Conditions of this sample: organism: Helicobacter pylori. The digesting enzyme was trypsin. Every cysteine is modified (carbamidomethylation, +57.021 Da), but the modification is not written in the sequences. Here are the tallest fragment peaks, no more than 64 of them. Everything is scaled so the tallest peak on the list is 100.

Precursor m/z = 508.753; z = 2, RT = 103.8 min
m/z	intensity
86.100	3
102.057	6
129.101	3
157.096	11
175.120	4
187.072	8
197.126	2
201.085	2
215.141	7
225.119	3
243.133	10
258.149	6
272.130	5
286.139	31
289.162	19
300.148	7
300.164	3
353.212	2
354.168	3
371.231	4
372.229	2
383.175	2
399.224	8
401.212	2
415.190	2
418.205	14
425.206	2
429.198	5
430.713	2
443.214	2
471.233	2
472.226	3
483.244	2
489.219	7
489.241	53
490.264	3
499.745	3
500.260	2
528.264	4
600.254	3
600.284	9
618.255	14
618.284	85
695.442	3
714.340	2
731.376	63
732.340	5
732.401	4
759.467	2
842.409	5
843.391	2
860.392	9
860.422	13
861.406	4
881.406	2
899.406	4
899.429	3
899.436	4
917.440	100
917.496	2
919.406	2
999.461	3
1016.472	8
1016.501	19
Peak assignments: y(1) +R = 175.120; y(2) +N = 289.162; y(3) +E = 418.205; y(4) +A = 489.241; y(5) +E = 618.284; y(6) +L = 731.376; y(7) +E = 860.422; y(7)++ = 430.713; y(8) +G = 917.440; b(2) +VG = 157.096; b(3) +E = 286.139; b(4) +L = 399.224; b(5) +E = 528.264; y(2)-NH3 = 272.130; y(4)-H2O = 471.233; y(5)-H2O = 600.284; y(6)-NH3 = 714.340; y(7)-H2O = 842.409; y(7)-NH3 = 843.391; y(8)-H2O = 899.429; a(2) = 129.101; a(3) = 258.149; a(4) = 371.231; prec-H2O++ = 499.745; prec = 1016.501; GE internal = 187.072; EA internal = 201.085; EL-CO internal = 215.141; EL internal = 243.133; GELE internal = 429.198; ELEA internal = 443.214
Interpretation: VGELEAENR
Estimated probability: 0.99
Elemental formula: C41H69N13O17
Theoretical neutral mass: 1015.4934 Da
Explained intensity: 80%
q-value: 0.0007
Residues the ladder does not order: none